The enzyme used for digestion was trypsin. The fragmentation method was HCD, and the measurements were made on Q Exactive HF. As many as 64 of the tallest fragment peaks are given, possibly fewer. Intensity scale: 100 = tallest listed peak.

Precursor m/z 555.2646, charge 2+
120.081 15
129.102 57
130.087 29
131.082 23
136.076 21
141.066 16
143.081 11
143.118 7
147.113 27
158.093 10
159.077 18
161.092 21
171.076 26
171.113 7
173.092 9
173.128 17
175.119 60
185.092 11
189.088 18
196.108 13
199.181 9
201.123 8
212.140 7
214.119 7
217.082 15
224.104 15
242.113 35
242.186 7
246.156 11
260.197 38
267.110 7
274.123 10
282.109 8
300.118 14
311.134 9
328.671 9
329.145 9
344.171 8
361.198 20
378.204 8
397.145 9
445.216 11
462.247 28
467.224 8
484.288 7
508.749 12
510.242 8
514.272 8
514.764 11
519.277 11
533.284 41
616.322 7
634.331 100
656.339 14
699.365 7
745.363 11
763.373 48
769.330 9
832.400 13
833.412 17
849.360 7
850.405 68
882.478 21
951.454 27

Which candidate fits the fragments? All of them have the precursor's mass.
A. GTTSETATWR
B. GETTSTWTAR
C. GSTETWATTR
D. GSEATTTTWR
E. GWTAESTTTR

Option A: GTTSETATWR. Matching the b and y ions to the spectrum gives 9 for A, 4 for B, 2 for C, 3 for D and 1 for E.

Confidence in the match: firm
Explained peaks: a2 (131.08) | b2-H2O (141.07) | y1-NH3 (158.09) | b2 (159.08) | TS-CO internal (161.09) | TS-H2O internal (171.08) | TA internal (173.09) | y1 (175.12) | TS internal (189.09) | SE internal (217.08) | b3-H2O (242.11) | b4-H2O (329.15) | y2-NH3 (344.17) | y2 (361.20) | y3-NH3 (445.22) | y3 (462.25) | y8-H2O++ (467.22) | y4 (533.28) | y5-H2O (616.32) | y5 (634.33) | y6-H2O (745.36) | y6 (763.37) | y7-H2O (832.40) | y7 (850.41) | y8 (951.45)